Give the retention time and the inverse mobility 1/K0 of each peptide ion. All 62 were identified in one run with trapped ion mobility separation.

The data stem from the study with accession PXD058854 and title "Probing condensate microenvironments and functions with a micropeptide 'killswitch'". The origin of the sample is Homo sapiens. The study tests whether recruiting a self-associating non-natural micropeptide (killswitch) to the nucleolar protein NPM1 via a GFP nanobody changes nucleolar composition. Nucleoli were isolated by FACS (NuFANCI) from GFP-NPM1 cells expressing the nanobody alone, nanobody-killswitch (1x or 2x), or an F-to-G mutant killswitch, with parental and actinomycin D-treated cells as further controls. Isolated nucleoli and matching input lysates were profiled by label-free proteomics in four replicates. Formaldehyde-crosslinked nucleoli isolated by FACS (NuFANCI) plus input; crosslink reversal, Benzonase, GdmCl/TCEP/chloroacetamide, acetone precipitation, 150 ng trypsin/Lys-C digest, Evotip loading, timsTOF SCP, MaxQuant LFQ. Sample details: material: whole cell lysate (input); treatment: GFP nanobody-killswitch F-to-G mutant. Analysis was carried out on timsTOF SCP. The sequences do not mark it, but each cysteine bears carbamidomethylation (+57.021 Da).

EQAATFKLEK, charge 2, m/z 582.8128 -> 1/K0 0.923, RT 20.3 min
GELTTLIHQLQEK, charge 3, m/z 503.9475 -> 1/K0 0.779, RT 42.7 min
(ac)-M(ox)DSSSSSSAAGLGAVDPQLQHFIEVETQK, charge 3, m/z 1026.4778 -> 1/K0 1.151, RT 53.2 min
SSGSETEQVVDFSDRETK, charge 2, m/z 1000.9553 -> 1/K0 1.167, RT 25.2 min
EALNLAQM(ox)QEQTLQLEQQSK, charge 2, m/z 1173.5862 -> 1/K0 1.295, RT 44.2 min
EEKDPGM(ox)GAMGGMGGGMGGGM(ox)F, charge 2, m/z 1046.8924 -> 1/K0 1.176, RT 33.6 min
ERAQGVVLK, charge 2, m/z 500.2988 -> 1/K0 0.838, RT 14.3 min
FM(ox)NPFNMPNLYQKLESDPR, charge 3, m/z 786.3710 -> 1/K0 1.020, RT 48.9 min
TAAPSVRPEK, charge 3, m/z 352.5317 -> 1/K0 0.723, RT 12.1 min
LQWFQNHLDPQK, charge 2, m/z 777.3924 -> 1/K0 1.039, RT 34.3 min
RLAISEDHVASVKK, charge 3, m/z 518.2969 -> 1/K0 0.845, RT 16.4 min
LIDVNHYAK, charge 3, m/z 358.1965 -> 1/K0 0.696, RT 20.9 min
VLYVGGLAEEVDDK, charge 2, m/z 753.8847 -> 1/K0 1.051, RT 39.4 min
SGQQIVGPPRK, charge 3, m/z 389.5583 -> 1/K0 0.711, RT 14.1 min
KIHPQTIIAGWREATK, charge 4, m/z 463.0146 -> 1/K0 0.791, RT 29.0 min
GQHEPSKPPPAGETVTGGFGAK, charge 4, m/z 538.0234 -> 1/K0 0.879, RT 19.9 min
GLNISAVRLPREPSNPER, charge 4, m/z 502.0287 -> 1/K0 0.846, RT 33.1 min
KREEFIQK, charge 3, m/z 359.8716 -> 1/K0 0.690, RT 11.6 min
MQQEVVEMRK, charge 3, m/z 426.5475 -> 1/K0 0.723, RT 16.9 min
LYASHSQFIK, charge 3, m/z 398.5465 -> 1/K0 0.754, RT 20.7 min
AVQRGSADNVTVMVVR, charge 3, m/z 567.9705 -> 1/K0 0.869, RT 27.1 min
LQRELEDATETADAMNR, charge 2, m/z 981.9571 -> 1/K0 1.165, RT 27.4 min
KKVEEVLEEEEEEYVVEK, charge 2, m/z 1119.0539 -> 1/K0 1.226, RT 34.4 min
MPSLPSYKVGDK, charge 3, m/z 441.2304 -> 1/K0 0.749, RT 29.2 min
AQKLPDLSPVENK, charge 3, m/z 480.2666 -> 1/K0 0.808, RT 26.9 min
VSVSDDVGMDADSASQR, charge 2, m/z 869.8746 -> 1/K0 1.084, RT 24.3 min
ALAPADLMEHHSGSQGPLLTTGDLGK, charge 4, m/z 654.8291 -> 1/K0 0.921, RT 40.1 min
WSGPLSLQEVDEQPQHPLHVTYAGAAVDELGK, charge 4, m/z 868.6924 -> 1/K0 1.016, RT 41.7 min
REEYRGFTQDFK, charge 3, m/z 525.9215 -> 1/K0 0.807, RT 22.4 min
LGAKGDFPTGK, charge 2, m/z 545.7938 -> 1/K0 0.887, RT 17.0 min
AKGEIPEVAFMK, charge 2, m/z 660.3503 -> 1/K0 0.971, RT 34.4 min
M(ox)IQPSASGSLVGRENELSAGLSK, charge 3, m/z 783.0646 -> 1/K0 0.950, RT 33.4 min
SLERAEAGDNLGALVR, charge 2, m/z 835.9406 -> 1/K0 1.088, RT 31.3 min
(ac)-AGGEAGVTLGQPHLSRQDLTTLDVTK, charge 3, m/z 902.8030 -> 1/K0 1.062, RT 40.5 min
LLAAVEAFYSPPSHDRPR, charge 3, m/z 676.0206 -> 1/K0 0.928, RT 38.2 min
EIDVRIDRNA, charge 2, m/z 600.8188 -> 1/K0 0.908, RT 23.0 min
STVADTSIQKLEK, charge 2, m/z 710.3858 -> 1/K0 1.022, RT 23.2 min
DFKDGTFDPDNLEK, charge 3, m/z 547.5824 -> 1/K0 0.803, RT 32.8 min
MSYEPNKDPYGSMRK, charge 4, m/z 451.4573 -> 1/K0 0.773, RT 18.8 min
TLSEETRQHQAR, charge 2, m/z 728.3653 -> 1/K0 1.004, RT 10.8 min
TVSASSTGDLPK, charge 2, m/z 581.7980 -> 1/K0 0.895, RT 18.0 min
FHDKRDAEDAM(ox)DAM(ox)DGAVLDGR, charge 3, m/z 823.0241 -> 1/K0 0.934, RT 33.2 min
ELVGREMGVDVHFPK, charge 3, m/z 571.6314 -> 1/K0 0.877, RT 35.1 min
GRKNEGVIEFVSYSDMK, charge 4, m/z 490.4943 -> 1/K0 0.810, RT 34.3 min
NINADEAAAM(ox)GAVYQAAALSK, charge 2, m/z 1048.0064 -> 1/K0 1.200, RT 40.5 min
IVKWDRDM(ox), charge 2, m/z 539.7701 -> 1/K0 0.881, RT 23.2 min
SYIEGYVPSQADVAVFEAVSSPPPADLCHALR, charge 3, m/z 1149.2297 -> 1/K0 1.139, RT 55.0 min
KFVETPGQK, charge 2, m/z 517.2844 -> 1/K0 0.860, RT 13.7 min
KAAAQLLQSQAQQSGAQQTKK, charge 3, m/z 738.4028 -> 1/K0 0.995, RT 16.2 min
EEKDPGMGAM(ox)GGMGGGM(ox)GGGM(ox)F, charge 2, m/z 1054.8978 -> 1/K0 1.182, RT 27.8 min
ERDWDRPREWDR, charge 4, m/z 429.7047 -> 1/K0 0.747, RT 18.9 min
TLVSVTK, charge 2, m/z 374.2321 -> 1/K0 0.714, RT 18.4 min
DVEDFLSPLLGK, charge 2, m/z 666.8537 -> 1/K0 0.949, RT 57.5 min
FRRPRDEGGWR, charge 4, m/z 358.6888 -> 1/K0 0.711, RT 13.2 min
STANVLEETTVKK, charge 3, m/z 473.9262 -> 1/K0 0.784, RT 21.8 min
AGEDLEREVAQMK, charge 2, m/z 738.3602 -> 1/K0 1.052, RT 29.0 min
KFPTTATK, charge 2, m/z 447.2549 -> 1/K0 0.802, RT 12.6 min
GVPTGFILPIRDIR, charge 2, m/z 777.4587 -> 1/K0 1.105, RT 47.4 min
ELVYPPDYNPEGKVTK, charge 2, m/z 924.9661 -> 1/K0 1.143, RT 29.8 min
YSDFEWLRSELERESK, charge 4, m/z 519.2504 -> 1/K0 0.768, RT 43.7 min
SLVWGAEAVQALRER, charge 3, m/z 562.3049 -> 1/K0 0.869, RT 42.8 min
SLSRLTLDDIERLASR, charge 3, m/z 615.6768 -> 1/K0 0.878, RT 44.3 min